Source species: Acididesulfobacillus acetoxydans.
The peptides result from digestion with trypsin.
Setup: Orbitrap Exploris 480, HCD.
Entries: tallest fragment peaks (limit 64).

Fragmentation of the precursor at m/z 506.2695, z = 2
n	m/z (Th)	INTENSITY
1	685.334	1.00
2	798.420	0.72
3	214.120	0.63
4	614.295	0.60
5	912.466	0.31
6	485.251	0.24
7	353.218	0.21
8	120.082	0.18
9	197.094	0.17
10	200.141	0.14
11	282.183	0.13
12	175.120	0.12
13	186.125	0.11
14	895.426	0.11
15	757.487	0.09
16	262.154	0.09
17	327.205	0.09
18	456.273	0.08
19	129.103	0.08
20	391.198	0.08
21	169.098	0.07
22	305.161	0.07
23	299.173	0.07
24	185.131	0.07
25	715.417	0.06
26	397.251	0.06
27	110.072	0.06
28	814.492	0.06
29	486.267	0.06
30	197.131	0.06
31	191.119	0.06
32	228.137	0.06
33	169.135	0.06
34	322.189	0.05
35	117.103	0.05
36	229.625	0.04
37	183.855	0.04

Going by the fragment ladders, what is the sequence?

At charge 2+, a precursor m/z of 506.2695 gives a neutral mass of 1010.524 Da.

y ladder, starting at 19.018 for water plus a proton, read from the C-terminus:
y1 175.120: +156.102 = R
y2 322.189: +147.069 = F
y3 485.251: +163.062 = Y
y4 614.295: +129.044 = E
y5 685.334: +71.039 = A
y6 798.420: +113.086 = L/I
y7 912.466: +114.046 = N
Spacing between the final y ion and MH+: 99.07 = V

With a proton (1.007) as the starting point, the b ladder from the N-terminus reads:
b2 214.120: +213.113 = possibly G + R, or N + V (order not shown)
b3 327.205: +113.085 = L/I

The peptide that matches is VNLAEYFR, with a calculated mass of 1010.519 Da. Caveat: nothing in these steps tells L from I.

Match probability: 99%
Ions assigned: Imm-F (120.082); y1 (175.120); int(LA) (185.131); a2 (186.125); b2-17 (197.094); int(NL-28) (200.141); b2 (214.120); int(NL) (228.137); int(NLA) (299.173); y2-17 (305.161); y2 (322.189); b3 (327.205); y6-17(2+) (391.198); y3 (485.251); y4 (614.295); y5 (685.334); y6 (798.420); y7 (912.466)